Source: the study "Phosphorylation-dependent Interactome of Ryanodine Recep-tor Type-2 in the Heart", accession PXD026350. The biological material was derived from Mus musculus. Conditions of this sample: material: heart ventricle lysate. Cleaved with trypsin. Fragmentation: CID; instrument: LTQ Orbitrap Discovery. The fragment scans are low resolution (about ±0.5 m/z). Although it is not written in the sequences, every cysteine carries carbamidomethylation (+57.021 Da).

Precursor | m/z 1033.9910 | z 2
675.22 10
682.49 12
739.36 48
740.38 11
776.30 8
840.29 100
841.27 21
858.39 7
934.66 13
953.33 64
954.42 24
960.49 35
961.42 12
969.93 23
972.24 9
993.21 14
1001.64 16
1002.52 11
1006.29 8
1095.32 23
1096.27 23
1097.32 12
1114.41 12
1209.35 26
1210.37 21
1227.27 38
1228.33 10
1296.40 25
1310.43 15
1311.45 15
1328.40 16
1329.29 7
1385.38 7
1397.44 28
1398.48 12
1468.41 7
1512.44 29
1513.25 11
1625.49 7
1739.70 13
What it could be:
1) GAAQGGLDTSNAALTGTM[Oxidation]DTAK | 99%
Modifications: oxidation on M18
Calculated mass: 2065.9586 Da
Error: +4.3 ppm
Share of listed intensity explained: 74%
Bond coverage: 12 of 21
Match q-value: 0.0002
Source protein: Perilipin-4 (Plin4, O88492)
Position in protein: 1005-1026
Precursor neutral mass: 2065.967 Da
Explained peaks: 739.36 is y7; 740.38 is y7 M+1; 840.29 is y8; 858.39 is b10; 953.33 is y9; 954.42 is y9 M+1; 969.93 is y20++; 972.24 is b11; 1006.29 is y10-H2O; 1095.32 is y11; 1114.41 is b13; 1209.35 is y12; 1227.27 is b14; 1228.33 is b14 M+1; 1296.40 is y13; 1310.43 is b15-H2O; 1311.45 is b15-NH3; 1328.40 is b15; 1329.29 is b15 M+1; 1385.38 is b16; 1397.44 is y14; 1398.48 is y14 M+1; 1468.41 is b17-H2O; 1512.44 is y15; 1513.25 is y15 M+1; 1625.49 is y16; 1739.70 is y18